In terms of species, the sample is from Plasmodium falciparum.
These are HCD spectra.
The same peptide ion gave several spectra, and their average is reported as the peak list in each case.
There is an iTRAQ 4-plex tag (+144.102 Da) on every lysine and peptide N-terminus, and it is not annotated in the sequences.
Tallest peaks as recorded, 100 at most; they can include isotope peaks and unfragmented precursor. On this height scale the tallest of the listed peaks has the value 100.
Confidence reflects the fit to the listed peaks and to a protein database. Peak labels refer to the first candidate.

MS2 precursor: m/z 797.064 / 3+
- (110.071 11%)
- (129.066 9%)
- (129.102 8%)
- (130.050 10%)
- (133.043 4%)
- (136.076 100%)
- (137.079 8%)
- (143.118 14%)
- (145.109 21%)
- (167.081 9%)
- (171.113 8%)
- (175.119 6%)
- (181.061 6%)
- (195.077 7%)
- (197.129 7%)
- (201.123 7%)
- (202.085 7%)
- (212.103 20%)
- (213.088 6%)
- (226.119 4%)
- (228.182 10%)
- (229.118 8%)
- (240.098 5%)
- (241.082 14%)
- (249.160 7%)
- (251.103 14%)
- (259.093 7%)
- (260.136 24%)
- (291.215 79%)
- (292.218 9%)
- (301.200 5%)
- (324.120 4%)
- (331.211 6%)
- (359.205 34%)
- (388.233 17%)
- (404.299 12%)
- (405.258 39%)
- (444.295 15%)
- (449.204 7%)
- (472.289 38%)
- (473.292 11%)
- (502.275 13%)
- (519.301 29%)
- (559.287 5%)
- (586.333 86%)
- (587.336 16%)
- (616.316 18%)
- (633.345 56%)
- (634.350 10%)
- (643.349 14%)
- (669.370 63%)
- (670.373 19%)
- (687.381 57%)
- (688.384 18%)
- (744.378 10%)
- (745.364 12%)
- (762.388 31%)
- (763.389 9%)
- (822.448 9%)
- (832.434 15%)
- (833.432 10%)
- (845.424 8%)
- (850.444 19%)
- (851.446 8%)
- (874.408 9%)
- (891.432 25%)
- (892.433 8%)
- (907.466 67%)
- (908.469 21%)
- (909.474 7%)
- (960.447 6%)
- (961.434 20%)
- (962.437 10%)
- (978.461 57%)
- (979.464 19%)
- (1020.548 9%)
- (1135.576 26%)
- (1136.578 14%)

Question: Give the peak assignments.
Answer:
ion	m/z
y1	291.215
y2	405.258
y3	519.301
y4	633.345
y5	762.388
y6	891.432
y7	978.461
b1	260.136
b2	359.205
b3	472.289
b4	586.333
b5	687.381
b6	850.444
b7	907.466
b8	1020.548
b9	1135.576
y2-NH3	388.233
y3-NH3	502.275
y4-NH3	616.316
y5-H2O	744.378
y5-NH3	745.364
y6-NH3	874.408
y7-H2O	960.447
y7-NH3	961.434
b5-H2O	669.370
b6-H2O	832.434
a2	331.211
a3	444.295
a6	822.448
int GI-CO	143.118
int GI	171.113
int LS	201.123
int ID	229.118
int EE-H2O	241.082
int EE	259.093
int YGID	449.204
imm(Y)	136.076
tag ion	145.109
imm(Y) 13C	137.079
y1 13C	292.218
b3 13C	473.292
b4 13C	587.336
y4 13C	634.350
b5-H2O 13C	670.373
b5 13C	688.384
y5 13C	763.389
b6-H2O 13C	833.432
b6 13C	851.446
y6 13C	892.433
b7 13C	908.469
b7 13C2	909.474
y7-NH3 13C	962.437
y7 13C	979.464
b9 13C	1136.578

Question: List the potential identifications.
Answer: DVLNTYGIDYLSEENNNK [0.99]

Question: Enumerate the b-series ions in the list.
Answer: b1, b2, b3, b4, b5, b6, b7, b8 and b9.

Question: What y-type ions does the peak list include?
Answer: y1, y2, y3, y4, y5, y6 and y7.

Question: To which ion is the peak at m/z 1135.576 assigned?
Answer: m/z 1135.576 = b9; the first 9 residues (DVLNTYGID), charge 1+.